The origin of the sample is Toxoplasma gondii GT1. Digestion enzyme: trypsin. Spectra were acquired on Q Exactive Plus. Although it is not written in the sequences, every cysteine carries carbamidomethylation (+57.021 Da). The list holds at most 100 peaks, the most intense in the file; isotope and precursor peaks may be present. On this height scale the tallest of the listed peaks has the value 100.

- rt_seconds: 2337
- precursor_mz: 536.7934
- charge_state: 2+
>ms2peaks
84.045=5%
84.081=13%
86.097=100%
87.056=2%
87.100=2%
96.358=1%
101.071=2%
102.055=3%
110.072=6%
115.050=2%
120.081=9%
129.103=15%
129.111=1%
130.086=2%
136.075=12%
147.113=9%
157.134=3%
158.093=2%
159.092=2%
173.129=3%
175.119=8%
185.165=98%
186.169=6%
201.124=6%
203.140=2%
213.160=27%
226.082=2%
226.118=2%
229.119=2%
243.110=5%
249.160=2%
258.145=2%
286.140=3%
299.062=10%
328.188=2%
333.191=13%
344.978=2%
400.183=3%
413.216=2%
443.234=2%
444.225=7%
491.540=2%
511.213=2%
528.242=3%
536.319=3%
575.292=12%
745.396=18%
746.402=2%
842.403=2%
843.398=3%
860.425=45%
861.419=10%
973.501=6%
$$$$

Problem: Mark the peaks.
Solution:
147.113: y1 +K
333.191: y2 +W
575.292: y4 +NQ
745.396: y6 +GL
860.425: y7 +D
973.501: y8 +L
213.160: b2 +VL
328.188: b3 +D
129.103: y1-H2O
130.086: y1-NH3
444.225: y3-NH3
842.403: y7-H2O
843.398: y7-NH3
185.165: a2
201.124: internal LD-CO
229.119: internal LD
243.110: internal NQ
286.140: internal LDG
400.183: internal DGLN
413.216: internal GLNQ
84.045: Q-NH3 immonium
84.081: K-NH3 immonium
86.097: L/I immonium
87.056: N immonium
101.071: Q immonium
159.092: W immonium
87.100: L/I immonium M+1
186.169: a2 M+1
746.402: y6 M+1

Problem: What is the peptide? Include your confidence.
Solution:
1) VLDGLNQWK, probability 99%

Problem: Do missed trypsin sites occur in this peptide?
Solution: Count: 0.